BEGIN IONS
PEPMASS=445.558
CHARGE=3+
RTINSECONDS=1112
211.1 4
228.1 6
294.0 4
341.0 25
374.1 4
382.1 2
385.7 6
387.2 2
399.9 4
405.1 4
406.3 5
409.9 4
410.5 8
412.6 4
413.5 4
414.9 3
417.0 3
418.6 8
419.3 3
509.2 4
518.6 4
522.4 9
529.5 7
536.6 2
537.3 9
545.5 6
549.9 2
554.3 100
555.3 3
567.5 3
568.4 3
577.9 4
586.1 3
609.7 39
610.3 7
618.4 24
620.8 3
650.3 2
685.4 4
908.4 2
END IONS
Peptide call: VQAKEEINEM(ox)K
Match confidence: firm, 99%
Mods: oxidation on M10
Molecular formula: C55H95N15O21S
Calculated mass: 1333.6548 Da
Bonds covered: 6 of 10
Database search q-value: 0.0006
Order not shown by the fragments: A3-K4, N8-E9, M10-K11
Fragment ions: 228.1 is b2, 294.0 is y2, 399.9 is b7++, 537.3 is y4, 554.3 is y9++, 609.7 is y10-H2O++ or y10-NH3++, 618.4 is y10++, 650.3 is y5, 685.4 is b6, 908.4 is y7

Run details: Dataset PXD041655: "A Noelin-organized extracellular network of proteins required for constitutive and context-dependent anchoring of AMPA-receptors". Species listed for the study: Mus musculus and Rattus norvegicus. Experimental condition: method: Orbitrap Elite, nanoLC-MS/MS, CID top-10, positive; genotype: Noelin-1/2/3 triple knockout; treatment: affinity purification with anti-GluA1-4 antibody mix. Peptides were generated by digestion with trypsin. Peptide fragmentation: CID. Fragment tolerance: 0.5 m/z.